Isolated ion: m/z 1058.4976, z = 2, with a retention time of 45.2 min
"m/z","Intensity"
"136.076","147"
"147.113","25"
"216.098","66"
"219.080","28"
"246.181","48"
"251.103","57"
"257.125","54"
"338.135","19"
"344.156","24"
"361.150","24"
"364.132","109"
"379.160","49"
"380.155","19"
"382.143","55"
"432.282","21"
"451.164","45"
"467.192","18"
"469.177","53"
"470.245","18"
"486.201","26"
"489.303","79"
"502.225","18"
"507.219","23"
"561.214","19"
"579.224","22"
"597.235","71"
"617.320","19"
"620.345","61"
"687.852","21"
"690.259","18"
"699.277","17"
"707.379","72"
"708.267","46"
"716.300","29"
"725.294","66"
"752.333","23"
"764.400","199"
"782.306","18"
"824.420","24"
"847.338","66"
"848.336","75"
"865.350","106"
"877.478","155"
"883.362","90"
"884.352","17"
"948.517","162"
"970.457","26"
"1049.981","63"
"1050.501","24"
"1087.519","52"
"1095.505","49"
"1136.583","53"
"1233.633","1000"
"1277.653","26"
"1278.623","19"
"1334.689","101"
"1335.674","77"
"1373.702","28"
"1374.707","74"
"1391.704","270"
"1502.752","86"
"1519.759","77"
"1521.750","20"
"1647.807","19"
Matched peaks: [(136.076, "Imm-Y"), (147.113, "y1+"), (216.098, "int SQ"), (219.080, "b2+"), (246.181, "y2+"), (251.103, "int SY"), (257.125, "int QQ"), (338.135, "int SYS"), (344.156, "int SQQ"), (361.150, "int YSQ-H2O"), (364.132, "b3-H2O+"), (379.160, "int YSQ"), (382.143, "b3+"), (432.282, "y4+"), (451.164, "b4-H2O+"), (469.177, "b4+"), (470.245, "int PGMAL"), (489.303, "y5+"), (507.219, "int YSQQ"), (579.224, "b5-H2O+"), (597.235, "b5+"), (617.320, "y13++"), (620.345, "y6+"), (707.379, "y7+"), (708.267, "b6-NH3+"), (725.294, "b6+"), (764.400, "y8+"), (782.306, "b7+"), (824.420, "y17++"), (865.350, "b8-H2O+"), (877.478, "y9+"), (883.362, "b8+"), (948.517, "y10+"), (1049.981, "precursor-NH3++"), (1136.583, "y12+"), (1233.633, "y13+"), (1334.689, "y14+"), (1373.702, "y15-H2O+"), (1391.704, "y15+"), (1519.759, "y16+"), (1647.807, "y17+")]
Ranked matches:
1. MSYSQQGTPGMALGSMGSVVK (0.99)
Modified residues: none | Theoretical neutral mass: 2114.9799 Da | Intensity explained: 82% | Cleavages seen: 17 of 20 | Measured neutral mass: 2114.981 Da

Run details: Taxon: Homo sapiens. These are HCD spectra.